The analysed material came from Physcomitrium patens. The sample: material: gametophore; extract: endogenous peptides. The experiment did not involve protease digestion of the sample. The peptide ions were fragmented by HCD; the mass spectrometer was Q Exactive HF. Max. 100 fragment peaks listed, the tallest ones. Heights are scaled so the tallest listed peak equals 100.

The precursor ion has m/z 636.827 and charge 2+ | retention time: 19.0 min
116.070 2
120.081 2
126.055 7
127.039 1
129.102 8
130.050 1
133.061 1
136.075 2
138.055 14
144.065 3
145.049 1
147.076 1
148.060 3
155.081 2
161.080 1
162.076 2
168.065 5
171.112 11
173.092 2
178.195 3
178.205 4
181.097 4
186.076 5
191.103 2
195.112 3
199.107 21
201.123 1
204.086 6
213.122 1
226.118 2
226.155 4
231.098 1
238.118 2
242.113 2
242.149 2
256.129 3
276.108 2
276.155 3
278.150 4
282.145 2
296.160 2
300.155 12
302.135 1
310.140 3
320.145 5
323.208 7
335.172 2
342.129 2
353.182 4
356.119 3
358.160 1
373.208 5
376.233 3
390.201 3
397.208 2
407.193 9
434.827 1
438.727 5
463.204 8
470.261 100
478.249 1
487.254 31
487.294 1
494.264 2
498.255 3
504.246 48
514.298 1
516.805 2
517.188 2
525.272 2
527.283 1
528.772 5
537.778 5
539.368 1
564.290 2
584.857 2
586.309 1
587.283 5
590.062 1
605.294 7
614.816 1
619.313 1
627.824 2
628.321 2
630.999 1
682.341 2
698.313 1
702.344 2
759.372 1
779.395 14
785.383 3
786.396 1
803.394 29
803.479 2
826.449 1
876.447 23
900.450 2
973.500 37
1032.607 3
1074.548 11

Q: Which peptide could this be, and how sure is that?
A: TPTPPPPDPPKE - confident

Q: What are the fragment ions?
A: 130.050 = y1-18, 148.060 = y1, 171.112 = a2, 181.097 = b2-18, 195.112 = int PP, 199.107 = b2, 226.155 = int PK, 276.155 = y2, 278.150 = int PTP-18, 282.145 = b3-18, 296.160 = int PTP, 300.155 = b3, 310.140 = int PPD, 323.208 = int PPK, 373.208 = y3, 390.201 = y7^2, 397.208 = b4, 407.193 = int PPPD, 438.727 = y8^2, 470.261 = y4, 478.249 = y9-18^2, 487.254 = y9^2, 494.264 = b5, 504.246 = int PPPPD, 528.772 = y10-18^2, 537.778 = y10^2, 586.309 = y11^2, 627.824 = parent-18^2, 628.321 = parent-18^2 13C, 682.341 = y6, 779.395 = y7, 785.383 = b8-18, 803.394 = b8, 876.447 = y8, 900.450 = b9, 973.500 = y9, 1074.548 = y10

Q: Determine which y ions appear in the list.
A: y1, y2, y3, y4, y6, y7, y8, y9, y10 and y11.

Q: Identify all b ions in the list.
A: b2, b3, b4, b5, b8 and b9.

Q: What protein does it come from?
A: HMA domain-containing protein (LOC112287313, A0A2K1JZN5), residues 70 to 81.

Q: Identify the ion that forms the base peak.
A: That peak, m/z 470.261, is y4: the last 4 residues (PPKE), charge 1+.